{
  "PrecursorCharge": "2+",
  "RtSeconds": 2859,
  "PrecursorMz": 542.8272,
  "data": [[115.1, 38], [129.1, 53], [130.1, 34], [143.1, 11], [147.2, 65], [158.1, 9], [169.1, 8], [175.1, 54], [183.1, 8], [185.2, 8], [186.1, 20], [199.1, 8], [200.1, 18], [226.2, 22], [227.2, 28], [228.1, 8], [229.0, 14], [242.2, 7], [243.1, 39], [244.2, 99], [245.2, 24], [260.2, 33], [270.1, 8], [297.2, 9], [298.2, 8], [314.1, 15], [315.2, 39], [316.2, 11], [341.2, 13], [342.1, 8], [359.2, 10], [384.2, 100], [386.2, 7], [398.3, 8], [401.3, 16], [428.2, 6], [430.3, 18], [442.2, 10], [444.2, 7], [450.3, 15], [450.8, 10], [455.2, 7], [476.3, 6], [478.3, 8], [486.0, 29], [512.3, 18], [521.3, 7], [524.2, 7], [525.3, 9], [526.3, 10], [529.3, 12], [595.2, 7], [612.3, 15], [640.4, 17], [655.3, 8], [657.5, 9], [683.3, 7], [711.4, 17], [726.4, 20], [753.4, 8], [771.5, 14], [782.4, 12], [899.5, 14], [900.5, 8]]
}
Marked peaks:
115.1	b_1
129.1	y_1-H2O
147.2	y_1
158.1	a_2
186.1	b_2
242.2	y_2-H2O
243.1	b_3
260.2	y_2
314.1	b_4
359.2	y_3
386.2	y_7^2+
428.2	b_5
430.3	y_4
450.3	y_9^2+
486.0	y_10^2+
529.3	y_5
655.3	b_7
657.5	y_6
726.4	b_8
753.4	y_7-H2O
771.5	y_7
899.5	y_9
900.5	y_9 isotope
Assignment: (carb)-AAGANKVAVIK
Probability correct: 90%
Also possible: none
Modified residues: carbamylation on the N-terminus
Formula: C47H85N15O14
Cleavages seen: 10 of 10
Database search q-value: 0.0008
Protein: Large ribosomal subunit protein bL12 (rplL, P0A7K4)
Observed mass: 1083.640 Da
Order not fixed by the main ion series: none

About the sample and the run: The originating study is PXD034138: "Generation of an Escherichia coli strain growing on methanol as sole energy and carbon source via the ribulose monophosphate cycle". Derived from Escherichia coli. Experimental condition: material: cells. Enzyme: trypsin. Recorded on Orbitrap Fusion Lumos. Fragment masses are of low resolution, good to about 0.5 m/z.